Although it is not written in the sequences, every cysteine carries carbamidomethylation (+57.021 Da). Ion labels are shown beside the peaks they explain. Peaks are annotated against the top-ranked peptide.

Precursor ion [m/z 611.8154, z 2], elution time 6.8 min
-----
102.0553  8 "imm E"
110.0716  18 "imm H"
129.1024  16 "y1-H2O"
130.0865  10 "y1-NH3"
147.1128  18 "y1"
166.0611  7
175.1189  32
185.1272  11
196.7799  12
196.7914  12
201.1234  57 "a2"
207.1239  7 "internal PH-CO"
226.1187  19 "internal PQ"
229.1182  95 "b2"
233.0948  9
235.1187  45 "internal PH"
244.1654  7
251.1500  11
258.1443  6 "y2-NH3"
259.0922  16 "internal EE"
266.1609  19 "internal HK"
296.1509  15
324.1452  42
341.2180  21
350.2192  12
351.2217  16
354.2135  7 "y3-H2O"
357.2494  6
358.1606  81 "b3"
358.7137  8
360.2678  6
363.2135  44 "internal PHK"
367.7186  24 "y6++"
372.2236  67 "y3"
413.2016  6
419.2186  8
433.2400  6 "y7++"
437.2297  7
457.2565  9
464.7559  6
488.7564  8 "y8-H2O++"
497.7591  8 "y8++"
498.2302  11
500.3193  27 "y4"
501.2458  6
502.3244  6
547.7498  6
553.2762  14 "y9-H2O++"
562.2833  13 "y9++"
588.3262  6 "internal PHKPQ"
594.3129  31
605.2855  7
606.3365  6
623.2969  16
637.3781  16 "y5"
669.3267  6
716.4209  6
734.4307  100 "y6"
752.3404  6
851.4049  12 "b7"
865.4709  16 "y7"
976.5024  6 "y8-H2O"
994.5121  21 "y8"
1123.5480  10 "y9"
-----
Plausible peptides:
- VEEMPHKPQK	99%
PTMs: none
Chemical formula: C53H87N15O16S
Theoretical neutral mass: 1221.6176 Da
Precursor mass error: -1.1 ppm
Explained intensity: 69%
Cleavages seen: 8 of 9
Measured neutral mass: 1221.616 Da

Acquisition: The sample derives from Homo sapiens. Experimental condition: strain: HEK293; material: cells; extract: total proteome; method: SILAC labelling; fraction: 10. The peptides result from digestion with trypsin. The data were collected using HCD fragmentation.